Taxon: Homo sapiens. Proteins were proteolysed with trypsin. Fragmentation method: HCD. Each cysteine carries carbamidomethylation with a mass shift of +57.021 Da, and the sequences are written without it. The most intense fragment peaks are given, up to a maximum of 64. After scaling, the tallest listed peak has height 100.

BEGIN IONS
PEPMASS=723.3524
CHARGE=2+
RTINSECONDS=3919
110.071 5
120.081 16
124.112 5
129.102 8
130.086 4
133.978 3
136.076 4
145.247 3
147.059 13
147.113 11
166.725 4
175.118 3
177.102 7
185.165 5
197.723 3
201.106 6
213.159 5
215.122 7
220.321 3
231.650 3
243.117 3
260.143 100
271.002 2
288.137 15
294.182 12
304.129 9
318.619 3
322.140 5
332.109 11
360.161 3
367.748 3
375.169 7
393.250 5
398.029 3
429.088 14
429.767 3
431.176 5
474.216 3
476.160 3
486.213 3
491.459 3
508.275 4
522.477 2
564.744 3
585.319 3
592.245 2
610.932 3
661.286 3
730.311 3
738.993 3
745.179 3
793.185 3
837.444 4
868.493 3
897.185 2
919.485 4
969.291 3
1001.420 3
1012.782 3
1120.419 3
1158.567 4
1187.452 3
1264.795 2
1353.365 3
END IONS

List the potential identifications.
(carb)-MLSSFLSEDVFK
P(correct): 0.99

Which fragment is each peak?
120.081 = immonium F, 129.102 = y1-H2O, 130.086 = y1-NH3, 147.059 = a1, 147.113 = y1, 260.143 = a2, 288.137 = b2, 294.182 = y2, 304.129 = int SSF-H2O, 322.140 = int SSF, 332.109 = int SED, 375.169 = b3, 393.250 = y3, 431.176 = int SEDV, 508.275 = y4, 1158.567 = y10

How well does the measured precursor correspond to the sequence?
Calculated m/z: 723.3527; error: -0.4 ppm.

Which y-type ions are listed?
y1, y2, y3, y4 and y10.